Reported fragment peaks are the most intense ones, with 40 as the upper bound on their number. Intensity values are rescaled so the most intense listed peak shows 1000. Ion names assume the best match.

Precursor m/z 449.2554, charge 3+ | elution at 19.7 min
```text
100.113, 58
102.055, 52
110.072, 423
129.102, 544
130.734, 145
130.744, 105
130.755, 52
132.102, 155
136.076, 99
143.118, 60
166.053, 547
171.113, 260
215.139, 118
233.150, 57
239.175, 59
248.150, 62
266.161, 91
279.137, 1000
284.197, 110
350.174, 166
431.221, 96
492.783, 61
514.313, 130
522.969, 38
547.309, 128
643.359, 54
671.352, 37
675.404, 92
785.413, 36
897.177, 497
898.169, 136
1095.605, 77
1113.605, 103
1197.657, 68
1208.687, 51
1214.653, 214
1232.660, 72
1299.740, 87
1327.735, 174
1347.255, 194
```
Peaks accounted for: y(1) +L (132.102), y(2) +T (233.150), y(5) +GKE (547.309), y(6) +K (675.404), y(10) (1208.687), b(2) +HK (266.161), b(5) +YLE (671.352), b(8)²⁺ +KGK (492.783), b(9) +E (1113.605), b(10) +T (1214.653), y(2)-H2O (215.139), b(2)-H2O (248.150), b(9)-H2O (1095.605), a(5) (643.359), imm E (102.055), imm H (110.072), imm Y (136.076)
Best candidate: HKYLEKGKETL
ID confidence: 99%
Modified residues: none
Molecular formula: C61H100N16O18
Monoisotopic mass: 1344.7402 Da
Precursor error: +3.1 ppm
Intensity explained: 29%
Cleavages seen: 7 of 10
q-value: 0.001
Source protein: HLA class I histocompatibility antigen, alpha chain E (HLA-E, P13747)
Protein positions: 190-200
Taxon: Homo sapiens
Order taken from the database: Y3-E5, G7-K8

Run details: The sample was obtained from Homo sapiens. Conditions of this sample: material: lung tumor tissue; clinical group: non-small cell lung carcinoma; extract: MHC class I immunoprecipitation (W6/32), eluted peptides. Protease digestion: not performed. The spectra were recorded on orbitrap.